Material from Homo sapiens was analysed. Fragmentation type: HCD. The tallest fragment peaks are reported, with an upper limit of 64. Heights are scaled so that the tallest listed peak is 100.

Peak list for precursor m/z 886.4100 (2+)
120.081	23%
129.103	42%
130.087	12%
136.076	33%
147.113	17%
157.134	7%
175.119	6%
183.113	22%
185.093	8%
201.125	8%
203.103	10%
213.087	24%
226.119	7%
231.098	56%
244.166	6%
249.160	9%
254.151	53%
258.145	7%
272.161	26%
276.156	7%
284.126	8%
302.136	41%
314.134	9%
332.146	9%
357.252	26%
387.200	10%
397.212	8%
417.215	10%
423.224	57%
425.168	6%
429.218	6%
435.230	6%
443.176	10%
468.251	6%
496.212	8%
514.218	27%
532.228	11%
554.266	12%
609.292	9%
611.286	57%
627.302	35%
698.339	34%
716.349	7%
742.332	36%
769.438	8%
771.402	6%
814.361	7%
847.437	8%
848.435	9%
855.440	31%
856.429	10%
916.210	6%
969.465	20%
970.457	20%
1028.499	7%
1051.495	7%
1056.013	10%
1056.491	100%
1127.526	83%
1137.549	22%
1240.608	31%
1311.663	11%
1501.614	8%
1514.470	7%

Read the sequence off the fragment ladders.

Converting the precursor at m/z 886.4100 (2+) to neutral mass gives 1770.805 Da.

Reading the y ions from the C-terminus, with water plus a proton (19.018) as the start:
y1 147.113: +128.095 = K
y2 276.156: +129.043 = E
y3 423.224: +147.068 = F
y4 554.266: +131.042 = M
y5 611.286: +57.020 = G
y6 742.332: +131.046 = M
y8 969.465: +227.133 = possibly A + R, or L/I + N, or Q + V (order not shown)
y9 1056.491: +87.026 = S
y10 1127.526: +71.035 = A
y11 1240.608: +113.082 = L/I
y12 1311.663: +71.055 = A
Whole peptide (MH+) minus the last y ion: 460.15 = an unresolved gap

Reading from the N-terminal end, the b series starts at a proton (1.007):
b2 231.098: +230.091 = possibly E + T, or M + V (order not shown)
b3 332.146: +101.048 = T
b5 532.228: +200.082 = possibly A + E (order not shown)
b7 716.349: +184.121 = possibly A + L/I (order not shown)

b 332.146 plus y 1311.663 differs from the neutral mass plus two protons by 129.01 = E

Combined: <gap 230.091>TEALAS<gap 227.133>MGMFEK. These steps give only the mass of each gap. L stands for leucine or isoleucine, which have the same mass.

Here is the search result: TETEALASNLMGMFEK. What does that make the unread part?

- TE: calculated 230.090, observed 230.091
- NL: calculated 227.127, observed 227.133
The peptide's calculated mass is 1770.817 Da.

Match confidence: fairly high, 90%
What each peak is:
147.113  y1+
276.156  y2+
423.224  y3+
554.266  y4+
611.286  y5+
742.332  y6+
969.465  y8+
1056.491  y9+
1127.526  y10+
1240.608  y11+
1311.663  y12+
231.098  b2+
332.146  b3+
532.228  b5+
716.349  b7+
129.103  y1-H2O+
130.087  y1-NH3+
258.145  y2-H2O+
213.087  b2-H2O+
314.134  b3-H2O+
443.176  b4-H2O+
514.218  b5-H2O+
627.302  b6-H2O+
698.339  b7-H2O+
203.103  a2+
254.151  int. LAS-H2O
272.161  int. LAS
284.126  int. TEA-H2O
302.136  int. TEA
120.081  immonium F